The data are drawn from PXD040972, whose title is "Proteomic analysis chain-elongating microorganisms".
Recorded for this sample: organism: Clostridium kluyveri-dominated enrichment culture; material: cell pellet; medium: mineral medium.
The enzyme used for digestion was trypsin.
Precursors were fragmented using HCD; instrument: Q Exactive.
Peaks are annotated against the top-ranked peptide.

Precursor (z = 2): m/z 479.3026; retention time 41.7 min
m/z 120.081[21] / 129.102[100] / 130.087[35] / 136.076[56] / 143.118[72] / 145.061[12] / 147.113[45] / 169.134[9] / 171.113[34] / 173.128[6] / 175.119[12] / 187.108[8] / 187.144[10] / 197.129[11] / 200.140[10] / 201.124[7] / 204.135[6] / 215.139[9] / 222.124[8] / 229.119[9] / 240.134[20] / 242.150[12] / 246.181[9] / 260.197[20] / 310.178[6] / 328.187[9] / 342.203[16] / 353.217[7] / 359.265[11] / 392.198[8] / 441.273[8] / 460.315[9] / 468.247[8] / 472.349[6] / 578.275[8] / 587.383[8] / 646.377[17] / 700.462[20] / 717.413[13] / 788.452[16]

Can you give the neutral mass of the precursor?
The neutral mass is 956.591 Da, from (m/z − 1.00728) × 2.

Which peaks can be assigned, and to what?
y1	147.113
y2	260.197
y5	587.383
y6	700.462
y1-H2O	129.102
y1-NH3	130.087
b2-H2O	240.134
b3-H2O	353.217
LVD internal	328.187
ELV internal	342.203
LVDL internal	441.273

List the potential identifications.
KELVDLLK - probable, 90%

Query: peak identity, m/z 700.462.
At m/z 700.462 the ion is y6, which denotes the last 6 residues (LVDLLK), charge 1+.

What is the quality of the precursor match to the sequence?
The expected m/z is 479.3026, making the error 0.0 ppm.

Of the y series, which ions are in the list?
y1, y2, y5 and y6.